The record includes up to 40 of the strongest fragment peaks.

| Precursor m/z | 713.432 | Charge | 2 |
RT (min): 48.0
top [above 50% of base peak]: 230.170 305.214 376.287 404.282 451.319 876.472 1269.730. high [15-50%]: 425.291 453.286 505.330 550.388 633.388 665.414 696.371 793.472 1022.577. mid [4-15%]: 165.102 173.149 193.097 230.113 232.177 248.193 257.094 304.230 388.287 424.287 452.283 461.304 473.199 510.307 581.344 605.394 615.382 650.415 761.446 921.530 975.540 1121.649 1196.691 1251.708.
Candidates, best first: {"[+304.2071]-VTQQDVK[+304.2071]": "almost certain"}
Chemical formula: C50[13C]14H110N12[15N]4O19; Cleavages seen: 6 of 6; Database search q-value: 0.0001; Source protein: Radixin (Rdx, P26043); Protein's organism: Mus musculus; Precursor neutral mass: 1424.849 Da; Order not fixed by the main ion series: none
Peak labels: {"230.113": "internal TQ", "305.214": "tag ion", "376.287": "a1", "404.282": "b1", "451.319": "y1", "473.199": "internal TQQD", "505.330": "b2", "550.388": "y2", "605.394": "a3", "615.382": "b3-H2O", "633.388": "b3", "665.414": "y3", "761.446": "b4", "793.472": "y4", "876.472": "b5", "921.530": "y5", "975.540": "b6", "1022.577": "y6"}

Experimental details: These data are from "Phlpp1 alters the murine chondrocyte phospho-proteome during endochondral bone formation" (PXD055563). Material from Mus musculus was analysed. Experimental condition: material: chondrocytes; extract: total protein (unenriched); fraction: 04. Proteolytic enzyme: trypsin. The instrument in this experiment was Orbitrap Fusion Lumos.